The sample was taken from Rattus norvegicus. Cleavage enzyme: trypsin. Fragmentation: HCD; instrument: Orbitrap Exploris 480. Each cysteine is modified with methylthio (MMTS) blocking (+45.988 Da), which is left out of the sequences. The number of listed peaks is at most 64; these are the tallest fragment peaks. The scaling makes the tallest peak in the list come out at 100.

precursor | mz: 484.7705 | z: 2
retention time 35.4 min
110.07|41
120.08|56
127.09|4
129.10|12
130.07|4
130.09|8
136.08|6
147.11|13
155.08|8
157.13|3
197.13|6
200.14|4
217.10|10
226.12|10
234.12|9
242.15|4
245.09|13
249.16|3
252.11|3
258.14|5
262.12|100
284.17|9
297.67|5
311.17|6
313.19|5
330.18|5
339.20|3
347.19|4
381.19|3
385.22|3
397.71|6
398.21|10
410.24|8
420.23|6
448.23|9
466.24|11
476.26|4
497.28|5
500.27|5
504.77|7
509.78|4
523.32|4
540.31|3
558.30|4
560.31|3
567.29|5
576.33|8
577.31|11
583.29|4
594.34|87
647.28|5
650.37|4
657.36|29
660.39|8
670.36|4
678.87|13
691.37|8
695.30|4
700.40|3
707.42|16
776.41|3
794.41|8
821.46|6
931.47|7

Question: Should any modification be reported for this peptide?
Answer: Nope.

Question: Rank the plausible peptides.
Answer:
#1 FNIPVNHK - 99%

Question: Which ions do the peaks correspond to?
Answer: 147.11: y1 | 284.17: y2 | 398.21: y3 | 497.28: y4 | 594.34: y5 | 297.67: y5++ | 707.42: y6 | 821.46: y7 | 262.12: b2 | 129.10: y1-H2O | 130.09: y1-NH3 | 381.19: y3-NH3 | 577.31: y5-NH3 | 245.09: b2-NH3 | 234.12: a2 | 476.26: parent-NH3++ | 197.13: internal PV | 252.11: internal NH | 311.17: internal PVN | 448.23: internal PVNH | 110.07: immonium H | 120.08: immonium F

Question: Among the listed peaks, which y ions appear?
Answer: y1, y2, y3, y4, y5, y6 and y7.

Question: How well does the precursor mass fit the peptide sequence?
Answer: Against the calculated m/z of 484.7693, the error is +2.6 ppm.

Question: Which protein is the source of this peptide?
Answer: Complement factor I (Cfi, Q9WUW3), residues 173 to 180.